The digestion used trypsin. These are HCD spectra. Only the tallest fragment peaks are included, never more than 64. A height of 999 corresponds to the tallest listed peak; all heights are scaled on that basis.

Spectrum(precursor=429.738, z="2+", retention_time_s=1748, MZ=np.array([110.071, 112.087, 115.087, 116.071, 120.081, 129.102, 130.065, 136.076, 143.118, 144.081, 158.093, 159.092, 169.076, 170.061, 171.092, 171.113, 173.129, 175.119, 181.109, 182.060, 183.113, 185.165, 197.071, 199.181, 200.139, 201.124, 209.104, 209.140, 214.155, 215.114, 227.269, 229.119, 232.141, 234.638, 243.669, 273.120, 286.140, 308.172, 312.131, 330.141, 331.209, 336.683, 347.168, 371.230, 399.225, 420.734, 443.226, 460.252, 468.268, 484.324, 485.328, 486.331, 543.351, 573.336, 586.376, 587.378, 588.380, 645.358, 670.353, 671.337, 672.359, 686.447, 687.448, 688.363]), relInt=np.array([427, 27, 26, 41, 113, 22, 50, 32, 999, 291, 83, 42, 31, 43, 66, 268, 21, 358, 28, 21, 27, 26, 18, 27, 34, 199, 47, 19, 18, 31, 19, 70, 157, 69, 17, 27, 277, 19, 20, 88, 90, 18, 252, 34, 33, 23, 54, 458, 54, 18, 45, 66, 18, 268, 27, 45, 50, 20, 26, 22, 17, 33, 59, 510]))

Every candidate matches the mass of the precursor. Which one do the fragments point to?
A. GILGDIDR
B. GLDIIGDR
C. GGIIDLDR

The answer is B.

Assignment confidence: confident, 99%
Assigned peaks: 175.119 (y1 +R), 347.168 (y3 +GD), 460.252 (y4 +I), 573.336 (y5 +I), 688.363 (y6 +D), 171.113 (b2 +GL), 286.140 (b3 +D), 399.225 (b4 +I), 158.093 (y1-NH3), 273.120 (y2-NH3), 330.141 (y3-NH3), 443.226 (y4-NH3), 670.353 (y6-H2O), 671.337 (y6-NH3), 143.118 (a2), 371.230 (a4), 420.734 (precursor-H2O++), 201.124 (internal LD-CO), 229.119 (internal LD), 112.087 (R-NH3 immonium)